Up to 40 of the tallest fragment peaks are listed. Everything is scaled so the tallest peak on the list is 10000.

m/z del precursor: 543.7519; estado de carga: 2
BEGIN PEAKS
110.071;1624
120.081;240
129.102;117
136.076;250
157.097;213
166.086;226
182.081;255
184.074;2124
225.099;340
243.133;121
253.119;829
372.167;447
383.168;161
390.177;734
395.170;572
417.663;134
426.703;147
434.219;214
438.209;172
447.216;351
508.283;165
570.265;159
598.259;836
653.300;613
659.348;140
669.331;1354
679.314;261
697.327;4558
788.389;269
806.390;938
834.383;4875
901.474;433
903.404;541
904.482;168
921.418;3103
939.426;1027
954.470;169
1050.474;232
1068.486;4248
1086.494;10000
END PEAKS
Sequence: (pyro)-QRDNTVHSF, probability 0.99
Formula: C46H67N15O16
Share of listed intensity explained: 72%
Bond coverage: 5 of 8
Protein match: Probable ATP-dependent RNA helicase DDX52 (DDX52, Q9Y2R4)
Protein positions: 450-458
Organism: Homo sapiens
Precursor neutral mass: 1085.489 Da
Explained peaks: 166.09 [y_1] | 253.12 [y_2] | 390.18 [y_3] | 383.17 [b_3] | 598.26 [b_5] | 697.33 [b_6] | 834.38 [b_7] | 921.42 [b_8] | 372.17 [y_3-H2O] | 679.31 [b_6-H2O] | 903.40 [b_8-H2O] | 570.27 [a_5] | 669.33 [a_6] | 806.39 [a_7] | 1086.49 [precursor] | 225.10 [internal HS] | 110.07 [immonium H] | 120.08 [immonium F]

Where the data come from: The biological material was derived from Homo sapiens. Recorded for this sample: material: primary tumor tissue (colon); clinical group: colorectal adenocarcinoma; extract: HLA class I peptides (W6/32 immunoprecipitation). No digest: the peptides were measured without adding a protease. Analysis was carried out on Orbitrap Ascend.